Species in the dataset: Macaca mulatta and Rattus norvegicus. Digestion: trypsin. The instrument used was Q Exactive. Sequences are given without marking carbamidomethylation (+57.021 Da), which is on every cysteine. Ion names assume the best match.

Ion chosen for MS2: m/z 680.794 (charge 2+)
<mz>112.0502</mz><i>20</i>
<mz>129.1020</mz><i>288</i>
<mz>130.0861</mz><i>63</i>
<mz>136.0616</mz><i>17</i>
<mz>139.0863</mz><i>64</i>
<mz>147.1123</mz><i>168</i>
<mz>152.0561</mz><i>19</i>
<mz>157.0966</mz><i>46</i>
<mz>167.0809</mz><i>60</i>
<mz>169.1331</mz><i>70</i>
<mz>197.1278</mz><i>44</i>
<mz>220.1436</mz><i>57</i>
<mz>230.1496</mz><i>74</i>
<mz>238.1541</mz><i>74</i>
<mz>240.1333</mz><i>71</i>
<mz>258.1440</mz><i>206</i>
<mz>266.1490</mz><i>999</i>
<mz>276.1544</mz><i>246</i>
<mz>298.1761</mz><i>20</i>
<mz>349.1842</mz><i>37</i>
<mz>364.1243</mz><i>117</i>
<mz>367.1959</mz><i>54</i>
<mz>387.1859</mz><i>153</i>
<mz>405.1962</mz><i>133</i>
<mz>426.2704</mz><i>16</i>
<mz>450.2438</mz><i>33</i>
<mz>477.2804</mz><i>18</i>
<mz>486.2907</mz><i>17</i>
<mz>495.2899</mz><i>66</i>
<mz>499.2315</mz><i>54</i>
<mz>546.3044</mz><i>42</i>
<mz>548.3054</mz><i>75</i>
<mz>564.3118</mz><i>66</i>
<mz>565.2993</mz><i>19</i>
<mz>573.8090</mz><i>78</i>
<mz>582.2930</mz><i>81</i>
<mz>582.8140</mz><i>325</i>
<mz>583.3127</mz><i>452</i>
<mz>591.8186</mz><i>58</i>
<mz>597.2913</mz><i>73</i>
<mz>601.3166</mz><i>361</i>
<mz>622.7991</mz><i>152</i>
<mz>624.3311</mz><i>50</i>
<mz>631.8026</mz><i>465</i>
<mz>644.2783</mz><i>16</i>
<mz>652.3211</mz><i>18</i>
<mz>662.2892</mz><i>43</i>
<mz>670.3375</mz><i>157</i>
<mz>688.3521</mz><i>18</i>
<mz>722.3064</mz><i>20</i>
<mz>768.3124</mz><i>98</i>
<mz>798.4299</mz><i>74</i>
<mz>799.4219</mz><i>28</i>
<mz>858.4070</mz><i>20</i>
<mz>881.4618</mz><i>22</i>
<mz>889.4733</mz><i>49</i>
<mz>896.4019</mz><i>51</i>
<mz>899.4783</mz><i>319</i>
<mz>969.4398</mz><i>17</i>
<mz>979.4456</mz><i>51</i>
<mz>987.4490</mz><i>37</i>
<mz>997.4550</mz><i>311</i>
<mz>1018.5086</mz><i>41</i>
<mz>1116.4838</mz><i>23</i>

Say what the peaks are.
| m/z | ion |
|---|---|
| 147.1123 | y1 |
| 276.1544 | y2 |
| 405.1962 | y3 |
| 601.3166 | y5 |
| 768.3124 | y6 |
| 896.4019 | y7 |
| 997.4550 | y8 |
| 499.2315 | y8++ |
| 597.2913 | y10++ |
| 364.1243 | b3 |
| 129.1020 | y1-H2O |
| 130.0861 | y1-NH3 |
| 258.1440 | y2-H2O |
| 387.1859 | y3-H2O |
| 670.3375 | y6-H3PO4 |
| 798.4299 | y7-H3PO4 |
| 899.4783 | y8-H3PO4 |
| 979.4456 | y8-H2O |
| 450.2438 | y8-H3PO4++ |
| 548.3054 | y10-H3PO4++ |
| 167.0809 | b2-H3PO4 |
| 266.1490 | b3-H3PO4 |
| 367.1959 | b4-H3PO4 |
| 495.2899 | b5-H3PO4 |
| 662.2892 | b6-H3PO4 |
| 858.4070 | b8-H3PO4 |
| 987.4490 | b9-H3PO4 |
| 1116.4838 | b10-H3PO4 |
| 631.8026 | prec-H3PO4++ |
| 169.1331 | int PV-CO |
| 197.1278 | int PV |
| 230.1496 | int TK |
| 298.1761 | int PVT |
| 426.2704 | int PVTK |

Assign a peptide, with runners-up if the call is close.
* S[+79.9663]PVTKS[+79.9663]PVEEK, secure

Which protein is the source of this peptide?
Neurofilament medium polypeptide (NEFM, F6XT64, Macaca mulatta), residues 631 to 641; number of other genes with the same peptide: 1.

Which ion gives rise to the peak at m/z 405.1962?
The identity of the m/z 405.1962 peak is y3: the last 3 residues (EEK), charge 1+.